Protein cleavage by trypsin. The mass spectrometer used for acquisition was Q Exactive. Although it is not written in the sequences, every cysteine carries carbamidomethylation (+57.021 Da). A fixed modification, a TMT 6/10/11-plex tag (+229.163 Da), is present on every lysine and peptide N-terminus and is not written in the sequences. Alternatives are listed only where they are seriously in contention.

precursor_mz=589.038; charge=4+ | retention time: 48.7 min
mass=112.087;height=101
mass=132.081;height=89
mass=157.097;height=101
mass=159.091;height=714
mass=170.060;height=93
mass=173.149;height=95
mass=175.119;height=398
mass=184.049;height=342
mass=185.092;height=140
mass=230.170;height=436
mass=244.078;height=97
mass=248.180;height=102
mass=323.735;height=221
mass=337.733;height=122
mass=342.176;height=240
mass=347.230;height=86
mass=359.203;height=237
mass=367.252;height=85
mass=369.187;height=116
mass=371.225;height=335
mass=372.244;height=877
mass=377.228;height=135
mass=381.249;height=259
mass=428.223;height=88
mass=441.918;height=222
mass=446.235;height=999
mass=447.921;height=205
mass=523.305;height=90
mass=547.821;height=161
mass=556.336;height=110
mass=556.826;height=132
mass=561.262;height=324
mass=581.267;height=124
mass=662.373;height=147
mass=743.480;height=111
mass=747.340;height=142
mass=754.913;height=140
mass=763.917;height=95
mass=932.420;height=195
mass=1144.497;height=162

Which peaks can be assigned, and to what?
175.119 y1 +R, 359.203 y3 +PS, 446.235 y4 +S, 561.262 y5 +D, 747.340 y6 +W, 932.420 y8 +AN, 1144.497 y10 +PD, 337.733 b2++ +SK, 342.176 y3-NH3, 428.223 y4-H2O, 743.480 b3-H3PO4, 372.244 b3-H3PO4++, 556.336 b6-H3PO4++, 662.373 b8-H3PO4++, 754.913 b10-H3PO4++, 157.097 internal SP-CO, 185.092 internal SP, 369.187 internal PRD, 581.267 internal PRDPD, 112.087 immonium R-NH3, 159.091 immonium W, 230.170 tag ion

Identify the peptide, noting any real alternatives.
SKS(ph)PRDPDANWDSPSR
Confidence: confident

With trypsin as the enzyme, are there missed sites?
The count is 2, after K2 and R5.

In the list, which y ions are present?
y1, y3, y4, y5, y6, y8 and y10.